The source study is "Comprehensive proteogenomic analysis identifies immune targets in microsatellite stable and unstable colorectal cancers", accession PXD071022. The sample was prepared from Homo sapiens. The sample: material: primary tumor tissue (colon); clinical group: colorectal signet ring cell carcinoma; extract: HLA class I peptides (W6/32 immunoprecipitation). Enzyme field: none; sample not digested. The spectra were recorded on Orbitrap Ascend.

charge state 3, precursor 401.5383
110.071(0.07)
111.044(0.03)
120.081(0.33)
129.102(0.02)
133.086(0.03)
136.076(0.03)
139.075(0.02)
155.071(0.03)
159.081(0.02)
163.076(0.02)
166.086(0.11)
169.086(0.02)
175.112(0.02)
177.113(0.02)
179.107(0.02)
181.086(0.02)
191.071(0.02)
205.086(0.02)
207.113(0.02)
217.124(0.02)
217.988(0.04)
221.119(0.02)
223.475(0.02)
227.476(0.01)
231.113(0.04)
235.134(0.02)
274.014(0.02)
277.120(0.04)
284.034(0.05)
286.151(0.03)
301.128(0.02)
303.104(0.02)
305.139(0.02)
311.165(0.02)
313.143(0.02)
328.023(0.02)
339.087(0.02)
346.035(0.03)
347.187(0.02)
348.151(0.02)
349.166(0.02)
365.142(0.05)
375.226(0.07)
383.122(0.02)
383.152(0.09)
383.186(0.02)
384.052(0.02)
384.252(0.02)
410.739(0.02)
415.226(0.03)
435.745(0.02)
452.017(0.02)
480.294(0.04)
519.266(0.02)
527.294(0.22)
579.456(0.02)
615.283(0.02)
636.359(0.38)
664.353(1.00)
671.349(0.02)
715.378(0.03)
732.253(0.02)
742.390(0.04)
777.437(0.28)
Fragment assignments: 166.086 [y1 +F]; 286.151 [b2 +RE]; 527.294 [b5 +IAG]; 664.353 [b6 +H]; 777.437 [b7 +I]; 519.266 [b9 2+ +ME]; 277.120 [y2-H2O]; 636.359 [a6]; 110.071 [Imm-H]; 120.081 [Imm-F]
Candidate: REIAGHIMEF (0.98)
PTMs: none; Elemental formula: C53H83N15O15S; Bonds covered: 5 of 9; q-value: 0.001; Precursor neutral mass: 1201.593 Da